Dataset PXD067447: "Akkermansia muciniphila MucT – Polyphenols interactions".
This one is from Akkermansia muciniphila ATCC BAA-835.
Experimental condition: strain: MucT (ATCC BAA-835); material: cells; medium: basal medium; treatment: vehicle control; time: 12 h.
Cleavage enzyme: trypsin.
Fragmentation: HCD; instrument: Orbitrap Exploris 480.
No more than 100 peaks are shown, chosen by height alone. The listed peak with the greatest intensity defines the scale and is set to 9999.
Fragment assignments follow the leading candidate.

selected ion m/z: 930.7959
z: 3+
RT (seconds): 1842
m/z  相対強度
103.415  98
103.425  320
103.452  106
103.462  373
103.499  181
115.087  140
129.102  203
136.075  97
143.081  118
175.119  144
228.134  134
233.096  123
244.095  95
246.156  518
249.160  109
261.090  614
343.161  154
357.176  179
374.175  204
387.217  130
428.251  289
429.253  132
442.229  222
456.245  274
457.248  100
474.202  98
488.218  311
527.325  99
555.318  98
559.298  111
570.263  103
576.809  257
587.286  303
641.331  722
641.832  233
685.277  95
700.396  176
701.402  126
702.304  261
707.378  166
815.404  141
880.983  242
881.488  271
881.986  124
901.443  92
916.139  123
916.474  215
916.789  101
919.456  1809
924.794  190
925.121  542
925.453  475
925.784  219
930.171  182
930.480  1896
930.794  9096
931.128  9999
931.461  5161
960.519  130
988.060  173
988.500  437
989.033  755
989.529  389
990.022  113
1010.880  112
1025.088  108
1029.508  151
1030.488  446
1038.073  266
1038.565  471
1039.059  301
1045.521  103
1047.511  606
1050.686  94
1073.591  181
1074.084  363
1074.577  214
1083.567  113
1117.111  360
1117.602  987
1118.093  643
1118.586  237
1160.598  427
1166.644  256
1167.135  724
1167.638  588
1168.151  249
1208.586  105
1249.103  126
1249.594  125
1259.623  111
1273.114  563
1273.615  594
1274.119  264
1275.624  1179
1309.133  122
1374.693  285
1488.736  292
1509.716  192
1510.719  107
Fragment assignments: 136.075 is imm. Y; 175.119 is y1; 246.156 is y2; 249.160 is a2; 387.217 is y6²⁺; 576.809 is y9²⁺; 641.331 is y10²⁺; 641.832 is y10²⁺+i; 924.794 is parent-H2O³⁺; 925.121 is parent-NH3³⁺; 925.453 is parent-NH3³⁺+i; 925.784 is parent-NH3³⁺+2i; 930.794 is parent³⁺; 931.128 is parent³⁺+i; 931.461 is parent³⁺+2i; 1208.586 is b20²⁺; 1249.103 is y21-NH3²⁺; 1249.594 is y21-NH3²⁺+i; 1273.114 is b21²⁺; 1273.615 is b21²⁺+i; 1274.119 is b21²⁺+2i; 1509.716 is b13; 1510.719 is b13+i
Putative IDs:
#1 IYGTCFPNRTQLDEHLERLEEAR | strong, 90%
Theoretical neutral mass: 2789.3555 Da | Precursor mass error: +3.7 ppm | Bond coverage: 6 of 22 | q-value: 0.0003 | Protein: Threonine--tRNA ligase (thrS, B2UMJ4) | Organism: Akkermansia muciniphila | Precursor neutral mass: 2789.366 Da | Stretches of unproven order: I1-D13, H15-E17, R18-E20
Probably mixed in: VGEGIVSAVGSAPSYKDVLEKPEVISR (3+, m/z 929.50): 343.161 is b4; 456.245 is b5; 555.318 is b6; 700.396 is y6; 1374.693 is b15